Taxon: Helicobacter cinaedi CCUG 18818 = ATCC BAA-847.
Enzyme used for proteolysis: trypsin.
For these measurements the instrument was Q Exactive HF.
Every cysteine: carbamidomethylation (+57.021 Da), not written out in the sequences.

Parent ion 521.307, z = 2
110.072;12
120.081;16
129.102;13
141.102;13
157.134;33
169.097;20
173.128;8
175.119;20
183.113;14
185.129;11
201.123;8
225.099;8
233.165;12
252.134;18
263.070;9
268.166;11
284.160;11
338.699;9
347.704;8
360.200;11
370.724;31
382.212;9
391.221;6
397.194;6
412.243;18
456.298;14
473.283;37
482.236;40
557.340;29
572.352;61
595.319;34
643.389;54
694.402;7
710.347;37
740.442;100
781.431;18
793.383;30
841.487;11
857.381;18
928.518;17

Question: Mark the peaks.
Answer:
175.119,y1
360.200,y3
473.283,y4
572.352,y5
643.389,y6
740.442,y7
370.724,y7^2
841.487,y8
928.518,y9
201.123,b2
412.243,y8-H2O^2
183.113,b2-H2O
284.160,b3-H2O
173.128,a2
141.102,internal PA-CO
169.097,internal PA
268.166,internal PAV

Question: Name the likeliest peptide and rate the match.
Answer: LSTPAVINAR, very high
Probable second peptide in the scan: ALM[+15.9949]DLGSYR (2+), giving b2 185.129, y4 482.236, y5 595.319, y6 710.347, y7 857.381